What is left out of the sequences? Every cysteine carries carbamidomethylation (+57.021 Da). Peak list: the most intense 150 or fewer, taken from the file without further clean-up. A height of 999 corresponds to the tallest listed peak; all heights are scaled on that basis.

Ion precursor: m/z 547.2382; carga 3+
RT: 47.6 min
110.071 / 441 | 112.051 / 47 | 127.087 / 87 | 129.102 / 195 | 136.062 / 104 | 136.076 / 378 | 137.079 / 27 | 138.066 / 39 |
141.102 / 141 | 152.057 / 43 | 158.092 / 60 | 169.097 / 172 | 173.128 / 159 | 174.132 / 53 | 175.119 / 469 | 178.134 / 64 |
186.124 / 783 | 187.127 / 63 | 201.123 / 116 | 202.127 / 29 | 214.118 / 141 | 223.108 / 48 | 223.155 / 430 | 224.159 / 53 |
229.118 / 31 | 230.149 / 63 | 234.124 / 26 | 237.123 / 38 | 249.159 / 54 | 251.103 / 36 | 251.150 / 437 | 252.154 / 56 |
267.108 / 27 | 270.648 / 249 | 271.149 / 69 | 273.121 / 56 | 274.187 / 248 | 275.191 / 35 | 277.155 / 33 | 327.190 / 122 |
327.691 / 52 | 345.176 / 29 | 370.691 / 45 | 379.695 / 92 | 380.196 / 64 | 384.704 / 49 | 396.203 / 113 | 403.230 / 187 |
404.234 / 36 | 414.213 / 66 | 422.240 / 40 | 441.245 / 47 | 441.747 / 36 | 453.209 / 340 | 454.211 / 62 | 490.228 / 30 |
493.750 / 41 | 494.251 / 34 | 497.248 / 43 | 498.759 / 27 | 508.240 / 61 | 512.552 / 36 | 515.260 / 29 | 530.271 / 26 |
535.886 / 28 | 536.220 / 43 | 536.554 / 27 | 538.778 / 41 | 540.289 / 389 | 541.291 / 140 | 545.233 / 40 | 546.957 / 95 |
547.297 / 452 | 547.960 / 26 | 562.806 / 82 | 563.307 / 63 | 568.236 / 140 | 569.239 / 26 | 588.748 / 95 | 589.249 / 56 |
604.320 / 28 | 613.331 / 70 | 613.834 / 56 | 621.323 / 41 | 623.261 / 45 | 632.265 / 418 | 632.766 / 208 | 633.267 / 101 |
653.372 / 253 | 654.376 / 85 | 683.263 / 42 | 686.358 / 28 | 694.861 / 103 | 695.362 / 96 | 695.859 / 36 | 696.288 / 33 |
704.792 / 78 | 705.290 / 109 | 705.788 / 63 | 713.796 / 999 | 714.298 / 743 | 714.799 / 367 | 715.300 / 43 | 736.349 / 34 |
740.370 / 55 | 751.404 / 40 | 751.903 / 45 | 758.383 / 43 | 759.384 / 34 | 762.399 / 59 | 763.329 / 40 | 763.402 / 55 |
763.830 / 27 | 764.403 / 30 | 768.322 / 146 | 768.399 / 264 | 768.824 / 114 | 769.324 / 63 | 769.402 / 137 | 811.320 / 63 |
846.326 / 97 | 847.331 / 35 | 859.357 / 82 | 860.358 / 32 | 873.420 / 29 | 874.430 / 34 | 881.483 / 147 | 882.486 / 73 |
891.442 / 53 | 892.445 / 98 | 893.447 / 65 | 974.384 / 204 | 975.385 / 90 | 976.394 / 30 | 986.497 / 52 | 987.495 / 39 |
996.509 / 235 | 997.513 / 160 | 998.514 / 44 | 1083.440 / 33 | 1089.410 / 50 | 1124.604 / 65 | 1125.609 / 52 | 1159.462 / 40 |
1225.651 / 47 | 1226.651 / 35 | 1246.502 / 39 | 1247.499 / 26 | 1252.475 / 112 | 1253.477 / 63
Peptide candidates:
  NVYSSSRYDDYDR (high, 99%)
Modifications: none
Molecular formula: C69H98N20O27
Share of listed intensity explained: 38%
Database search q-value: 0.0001
Residues whose order the peaks leave open: S6-R7, Y11-D12
Peak identities: immonium Y = 136.076, immonium Y isotope = 137.079, y1-NH3 = 158.092, y1 = 175.119, a2 = 186.124, a2 isotope = 187.127, b2 = 214.118, y2-NH3 = 273.121, y3 = 453.209, y3 isotope = 454.211, y8++ = 545.233, y4 = 568.236, y4 isotope = 569.239, y9++ = 588.748, y9++ isotope = 589.249, y10-H2O++ = 623.261, y10++ = 632.265, y10++ isotope = 632.766, y10++ 2nd isotope = 633.267, y5 = 683.263, y11-H2O++ = 704.792, y11-NH3++ = 705.290, y11-NH3++ isotope = 705.788, y11++ = 713.796, y11++ isotope = 714.298, y11++ 2nd isotope = 714.799, y11++ 3rd isotope = 715.300, y12++ = 763.329, y12++ isotope = 763.830, y6 = 846.326, y6 isotope = 847.331, y9-NH3 = 1159.462, y10-NH3 = 1246.502, y10-NH3 isotope = 1247.499

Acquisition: The sample analysed here came from Mus musculus. The digesting enzyme was trypsin. Instrument: LTQ Orbitrap, HCD.